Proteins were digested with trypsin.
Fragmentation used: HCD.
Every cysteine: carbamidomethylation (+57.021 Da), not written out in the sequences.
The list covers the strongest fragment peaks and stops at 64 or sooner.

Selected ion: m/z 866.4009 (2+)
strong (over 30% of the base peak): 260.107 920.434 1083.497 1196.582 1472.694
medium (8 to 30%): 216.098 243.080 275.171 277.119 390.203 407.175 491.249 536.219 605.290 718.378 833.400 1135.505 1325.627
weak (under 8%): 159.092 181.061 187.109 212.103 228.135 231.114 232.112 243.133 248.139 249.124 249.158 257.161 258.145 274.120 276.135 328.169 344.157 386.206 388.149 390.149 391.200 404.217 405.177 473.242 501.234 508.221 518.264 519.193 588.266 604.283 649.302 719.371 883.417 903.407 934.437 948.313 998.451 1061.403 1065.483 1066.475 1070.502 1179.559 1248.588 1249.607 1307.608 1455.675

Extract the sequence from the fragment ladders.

Converting the precursor at m/z 866.4009 (2+) to neutral mass gives 1730.787 Da.

Here is the y series, read from the C-terminus and starting from water plus a proton (19.018):
y2 275.171: +256.153 = a mass that would fit K + Q
y3 404.217: +129.046 = E
y4 491.249: +87.032 = S
y5 605.290: +114.041 = N
y6 718.378: +113.088 = L/I
y7 833.400: +115.022 = D
y8 920.434: +87.034 = S
y9 1083.497: +163.063 = Y
y10 1196.582: +113.085 = L/I
y11 1325.627: +129.045 = E
y12 1472.694: +147.067 = F
From the final y ion to the whole peptide (MH+): 259.10 = a mass that would fit C(+57.02) + V, or M + Q

b-ion series, N-terminus onward, starting at 1.007 (a proton):
b2 260.107: +259.100 = a mass that would fit C(+57.02) + V, or M + Q
b3 407.175: +147.068 = F
b4 536.219: +129.044 = E
b5 649.302: +113.083 = L/I

Partial sequence: <259.100>FELYSDLNSE<256.153>. Read L as L or I.

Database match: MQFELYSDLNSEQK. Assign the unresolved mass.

MQ accounts for the 259.100 gap (calc. 259.099).
QK accounts for the 256.153 gap (calc. 256.154).
Whole peptide: calculated 1730.782 Da, measured 1730.787.

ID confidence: 99%
Fragment assignments: y2 (275.17), y3 (404.22), y4 (491.25), y5 (605.29), y6 (718.38), y7 (833.40), y8 (920.43), y9 (1083.50), y10 (1196.58), y11 (1325.63), y12 (1472.69), b2 (260.11), b3 (407.18), b4 (536.22), b5 (649.30), y2-H2O (257.16), y2-NH3 (258.15), y3-H2O (386.21), y5-NH3 (588.27), y8-NH3 (903.41), y9-H2O (1065.48), y9-NH3 (1066.48), y10-NH3 (1179.56), y11-H2O (1307.61), y12-NH3 (1455.68), b2-NH3 (243.08), b3-NH3 (390.15), b4-NH3 (519.19), a2 (232.11), a4 (508.22), internal LN (228.14), internal EL (243.13), internal QF-CO (248.14), internal FE-CO (249.12), internal QF (276.14), internal FE (277.12), internal FEL (390.20), internal QFE (405.18), internal QFEL (518.26)
Further peaks fit a co-eluting peptide: SQQISWINNNYIHDESLYESR/3 at m/z 866.08, with b2 (216.10), b3 (344.16), y7 (883.42), y8 (998.45), y9 (1135.51), y10 (1248.59)